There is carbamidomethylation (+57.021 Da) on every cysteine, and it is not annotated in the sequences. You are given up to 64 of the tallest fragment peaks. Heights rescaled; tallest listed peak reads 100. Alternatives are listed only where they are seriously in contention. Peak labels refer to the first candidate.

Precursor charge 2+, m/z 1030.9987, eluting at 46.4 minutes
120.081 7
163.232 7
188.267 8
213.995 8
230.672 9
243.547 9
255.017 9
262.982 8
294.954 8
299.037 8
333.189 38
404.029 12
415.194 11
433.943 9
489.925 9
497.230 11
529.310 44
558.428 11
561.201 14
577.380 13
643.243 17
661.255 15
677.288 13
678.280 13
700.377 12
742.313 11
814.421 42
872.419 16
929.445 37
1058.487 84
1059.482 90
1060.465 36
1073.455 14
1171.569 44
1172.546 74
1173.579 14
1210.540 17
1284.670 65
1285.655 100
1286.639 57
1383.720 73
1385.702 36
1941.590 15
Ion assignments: 120.081 (F immonium) | 333.189 (y3) | 529.310 (y5) | 561.201 (b5-H2O) | 661.255 (b6-NH3) | 678.280 (b6) | 700.377 (y7) | 814.421 (y8) | 872.419 (b8-H2O) | 929.445 (y9) | 1058.487 (y10) | 1059.482 (y10 isotope) | 1171.569 (y11) | 1284.670 (y12) | 1383.720 (y13)
Peptide: FDSN[+0.9840]NVVLIEDNGNPVGTR, probability 0.75; or FDSNN[+0.9840]VVLIEDNGNPVGTR, probability 0.20
Protein match: Large ribosomal subunit protein uL14m (MRPL14, Q6P1L8)
Organism: Homo sapiens
Observed mass: 2059.983 Da

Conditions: Taxonomy: Homo sapiens. Proteolysis: trypsin. Fragmented by HCD.